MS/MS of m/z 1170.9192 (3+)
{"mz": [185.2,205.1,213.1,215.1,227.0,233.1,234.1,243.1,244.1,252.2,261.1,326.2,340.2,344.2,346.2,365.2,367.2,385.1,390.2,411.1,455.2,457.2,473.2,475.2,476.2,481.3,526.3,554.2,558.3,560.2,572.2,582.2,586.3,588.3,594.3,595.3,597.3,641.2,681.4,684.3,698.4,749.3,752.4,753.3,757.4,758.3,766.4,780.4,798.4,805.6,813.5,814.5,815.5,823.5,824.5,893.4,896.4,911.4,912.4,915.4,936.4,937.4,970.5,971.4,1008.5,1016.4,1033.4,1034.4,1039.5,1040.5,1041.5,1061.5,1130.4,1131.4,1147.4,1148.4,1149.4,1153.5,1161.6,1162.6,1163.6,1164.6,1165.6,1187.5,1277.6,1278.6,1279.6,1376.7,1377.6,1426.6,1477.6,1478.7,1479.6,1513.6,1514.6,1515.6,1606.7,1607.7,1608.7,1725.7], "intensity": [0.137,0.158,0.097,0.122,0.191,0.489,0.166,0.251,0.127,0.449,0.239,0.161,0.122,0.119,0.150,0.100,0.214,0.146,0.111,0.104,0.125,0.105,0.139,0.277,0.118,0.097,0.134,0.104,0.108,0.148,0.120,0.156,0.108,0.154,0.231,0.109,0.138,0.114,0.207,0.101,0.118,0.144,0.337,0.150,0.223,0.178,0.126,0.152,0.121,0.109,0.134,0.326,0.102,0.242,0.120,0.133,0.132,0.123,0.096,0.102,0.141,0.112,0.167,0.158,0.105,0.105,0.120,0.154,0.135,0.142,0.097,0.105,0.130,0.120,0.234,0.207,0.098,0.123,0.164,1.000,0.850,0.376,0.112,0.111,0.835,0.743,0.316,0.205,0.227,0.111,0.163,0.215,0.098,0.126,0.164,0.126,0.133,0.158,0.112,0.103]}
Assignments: 252.2 [y2 +PK[Label:13C(6)15N(2)]], 365.2 [y3 +L], 594.3 [y6 +GAT], 681.4 [y7 +S], 752.4 [y8 +A], 823.5 [y9 +A], 936.4 [y10 +L], 1162.6 [y12 +PE], 1277.6 [y13 +D], 1376.7 [y14 +V], 1477.6 [y15 +T], 1606.7 [y16 +E], 233.1 [b2 +TM], 346.2 [b3 +I], 475.2 [b4 +E], 588.3 [b5 +L], 1033.4 [b9], 1147.4 [b10 +N], 457.2 [b4-H2O], 1016.4 [b9-NH3], 1130.4 [b10-NH3], 1513.6 [b13-H2O], 1514.6 [b13-NH3], 1008.5 [b17-H2O²⁺], 1478.7 [b27-H2O²⁺], 205.1 [a2], 560.2 [a5], 476.2 [b4 iso1], 595.3 [y6 iso1], 753.3 [y8 iso1], 824.5 [y9 iso1], 1148.4 [b10 iso1], 1163.6 [y12 iso1], 1278.6 [y13 iso1], 1515.6 [b13-NH3 iso1], 1607.7 [y16 iso1]
Assignment: TMIELSDNENPWTIFLETVDPELAASGATLPK[Label:13C(6)15N(2)]
Probability: 0.99
Mods: a heavy SILAC label on K32
Precursor mass error: -0.3 ppm
Intensity explained: 50%
Protein match: Ubiquitin carboxyl-terminal hydrolase 7 (USP7, Q93009)
Protein's organism: Homo sapiens
Precursor neutral mass: 3509.736 Da
Residues whose order the peaks leave open: T1-M2, S6-E9, P11-L16, P21-E22, G27-T29, P31-K32

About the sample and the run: Derived from Homo sapiens. MS used: Orbitrap Fusion. The fragment scans are low resolution (about ±0.5 m/z).